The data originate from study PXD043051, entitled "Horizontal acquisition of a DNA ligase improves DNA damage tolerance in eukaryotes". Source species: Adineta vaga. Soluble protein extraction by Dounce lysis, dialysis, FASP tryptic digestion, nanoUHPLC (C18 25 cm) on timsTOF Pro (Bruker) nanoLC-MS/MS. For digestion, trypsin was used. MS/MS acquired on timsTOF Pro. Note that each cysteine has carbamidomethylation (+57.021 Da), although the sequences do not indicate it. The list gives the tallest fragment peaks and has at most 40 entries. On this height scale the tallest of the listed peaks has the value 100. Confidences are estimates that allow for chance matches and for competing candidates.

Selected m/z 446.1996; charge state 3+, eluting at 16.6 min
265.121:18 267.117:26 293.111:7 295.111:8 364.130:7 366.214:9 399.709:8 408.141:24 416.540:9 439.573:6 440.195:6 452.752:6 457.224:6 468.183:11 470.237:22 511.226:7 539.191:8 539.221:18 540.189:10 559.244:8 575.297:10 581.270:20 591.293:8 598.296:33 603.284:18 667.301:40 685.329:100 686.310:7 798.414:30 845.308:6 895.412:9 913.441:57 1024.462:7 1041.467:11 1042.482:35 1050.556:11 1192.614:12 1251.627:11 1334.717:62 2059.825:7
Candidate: MYEDISQDHAK [99%]
Chemical formula: C56H85N15O21S
Calculated monoisotopic mass: 1335.5765 Da
Matched intensity: 54%
Backbone bonds with an ion: 6 of 10
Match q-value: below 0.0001
Order not shown by the fragments: M1-Y2, D8-K11
Annotation: 470.237 is y4, 598.296 is y5, 685.329 is y6, 798.414 is y7, 399.709 is y7^2+, 913.441 is y8, 457.224 is y8^2+, 1042.482 is y9, 295.111 is b2, 581.270 is y5-NH3, 267.117 is a2, 440.195 is precursor-H2O^3+, 408.141 is internal YED, 468.183 is internal SQDH